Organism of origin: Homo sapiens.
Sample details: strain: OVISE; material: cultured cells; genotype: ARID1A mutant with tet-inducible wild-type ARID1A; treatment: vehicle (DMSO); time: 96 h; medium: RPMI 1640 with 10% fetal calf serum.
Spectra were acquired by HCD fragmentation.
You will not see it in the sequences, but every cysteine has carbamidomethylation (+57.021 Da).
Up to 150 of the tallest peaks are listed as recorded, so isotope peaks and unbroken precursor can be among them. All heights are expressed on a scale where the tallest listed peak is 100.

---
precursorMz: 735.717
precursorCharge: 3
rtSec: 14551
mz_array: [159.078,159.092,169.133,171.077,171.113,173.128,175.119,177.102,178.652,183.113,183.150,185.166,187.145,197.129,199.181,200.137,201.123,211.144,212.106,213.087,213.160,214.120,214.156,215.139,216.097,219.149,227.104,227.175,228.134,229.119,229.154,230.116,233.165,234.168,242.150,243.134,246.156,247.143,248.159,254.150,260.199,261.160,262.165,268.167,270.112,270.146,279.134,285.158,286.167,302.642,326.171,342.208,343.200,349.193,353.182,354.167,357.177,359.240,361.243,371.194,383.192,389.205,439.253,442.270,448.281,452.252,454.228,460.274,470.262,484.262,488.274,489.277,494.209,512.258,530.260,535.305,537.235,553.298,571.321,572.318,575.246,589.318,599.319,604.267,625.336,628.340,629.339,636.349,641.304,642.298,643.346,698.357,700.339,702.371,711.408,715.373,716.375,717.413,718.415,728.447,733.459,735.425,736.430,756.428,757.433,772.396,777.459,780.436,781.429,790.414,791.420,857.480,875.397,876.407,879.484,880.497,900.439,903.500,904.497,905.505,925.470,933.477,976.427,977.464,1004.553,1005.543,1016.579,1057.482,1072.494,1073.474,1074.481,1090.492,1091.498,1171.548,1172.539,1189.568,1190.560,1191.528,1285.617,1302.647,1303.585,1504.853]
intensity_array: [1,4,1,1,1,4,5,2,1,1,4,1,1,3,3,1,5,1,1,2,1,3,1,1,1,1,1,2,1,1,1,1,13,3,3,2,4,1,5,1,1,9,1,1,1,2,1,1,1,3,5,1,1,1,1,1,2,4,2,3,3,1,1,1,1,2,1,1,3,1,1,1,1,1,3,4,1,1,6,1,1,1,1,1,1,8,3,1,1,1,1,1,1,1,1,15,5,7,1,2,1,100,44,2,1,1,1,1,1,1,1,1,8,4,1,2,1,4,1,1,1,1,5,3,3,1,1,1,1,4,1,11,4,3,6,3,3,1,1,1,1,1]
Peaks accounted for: 175.119 [y1 +R], 246.156 [y2 +A], 359.240 [y3 +I], 571.321 [y5 +PD], 286.167 [y5++], 628.340 [y6 +G], 715.373 [y7 +S], 875.397 [y8 +C], 1090.492 [y10 +NT], 1189.568 [y11 +V], 1302.647 [y12 +I], 261.160 [b2 +FL], 790.414 [b7], 903.500 [b8 +L], 1016.579 [b9 +I], 1072.494 [y10-H2O], 1073.474 [y10-NH3], 537.235 [y10-NH3++], 1171.548 [y11-H2O], 1172.539 [y11-NH3], 1285.617 [y12-NH3], 772.396 [b7-H2O], 233.165 [a2], 183.150 [PL-CO internal], 185.166 [IV-CO internal], 199.181 [LI-CO internal], 201.123 [LD-CO internal], 211.144 [PL internal], 213.087 [PD internal], 213.160 [IV internal], 214.120 [VN internal], 216.097 [NT internal], 227.175 [LI internal], 229.119 [LD internal], 268.167 [GPL internal], 326.171 [PLD internal], 383.192 [GPLD internal], 439.253 [PLDL internal], 234.168 [a2 13C], 262.165 [b2 13C], 629.339 [y6 13C], 716.375 [y7 13C], 791.420 [b7 13C], 876.407 [y8 13C], 904.497 [b8 13C], 1074.481 [y10-NH3 13C], 1091.498 [y10 13C]
Top hit: FLFGPLDLIVNTCSGPDIAR (confident)
Elemental formula: C100H157N25O29S; Explained intensity: 37%; Protein's organism: Homo sapiens; Measured neutral mass: 2204.129 Da